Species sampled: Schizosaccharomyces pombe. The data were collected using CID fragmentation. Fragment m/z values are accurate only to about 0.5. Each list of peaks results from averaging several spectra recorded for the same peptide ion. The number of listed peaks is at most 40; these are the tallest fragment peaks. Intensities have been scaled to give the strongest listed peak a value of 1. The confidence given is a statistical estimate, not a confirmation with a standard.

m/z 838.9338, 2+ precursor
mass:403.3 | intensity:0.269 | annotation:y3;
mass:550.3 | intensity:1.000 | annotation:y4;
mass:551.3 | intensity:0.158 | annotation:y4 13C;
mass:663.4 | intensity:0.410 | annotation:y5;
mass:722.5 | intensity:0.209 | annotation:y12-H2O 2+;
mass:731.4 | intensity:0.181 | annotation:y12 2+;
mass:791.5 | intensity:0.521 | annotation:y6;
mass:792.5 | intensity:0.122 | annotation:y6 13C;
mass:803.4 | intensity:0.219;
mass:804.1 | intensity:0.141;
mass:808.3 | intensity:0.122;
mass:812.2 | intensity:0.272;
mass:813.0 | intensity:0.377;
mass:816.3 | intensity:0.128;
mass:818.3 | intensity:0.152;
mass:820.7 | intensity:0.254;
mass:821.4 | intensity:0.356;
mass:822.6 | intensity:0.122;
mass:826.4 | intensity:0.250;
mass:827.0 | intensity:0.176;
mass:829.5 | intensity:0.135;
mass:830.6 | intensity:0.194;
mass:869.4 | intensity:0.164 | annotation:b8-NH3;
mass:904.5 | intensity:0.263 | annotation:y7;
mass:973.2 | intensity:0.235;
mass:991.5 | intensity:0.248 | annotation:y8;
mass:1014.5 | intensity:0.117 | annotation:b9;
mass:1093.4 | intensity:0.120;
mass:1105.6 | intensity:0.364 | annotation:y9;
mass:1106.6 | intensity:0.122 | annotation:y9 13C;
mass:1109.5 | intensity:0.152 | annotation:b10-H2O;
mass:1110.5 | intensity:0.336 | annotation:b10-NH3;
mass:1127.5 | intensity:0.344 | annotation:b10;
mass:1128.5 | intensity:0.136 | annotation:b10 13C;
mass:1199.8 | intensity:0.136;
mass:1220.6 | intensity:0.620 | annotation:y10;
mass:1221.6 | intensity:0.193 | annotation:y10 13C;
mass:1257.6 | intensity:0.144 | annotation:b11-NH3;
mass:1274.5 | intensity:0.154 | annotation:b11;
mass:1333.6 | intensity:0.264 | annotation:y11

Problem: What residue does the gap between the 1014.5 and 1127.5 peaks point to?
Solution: A gap of 113.0 fits leucine or isoleucine (L/I), residue mass 113.1.

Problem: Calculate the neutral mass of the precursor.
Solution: Using (m/z − 1.00728) × 2, the mass is 1675.853 Da.

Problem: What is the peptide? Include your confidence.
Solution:
#1 TNQIDNSIQIFLDR - 0.99

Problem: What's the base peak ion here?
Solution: That's y4 at m/z 550.3, in other words the last 4 residues (FLDR), charge 1+.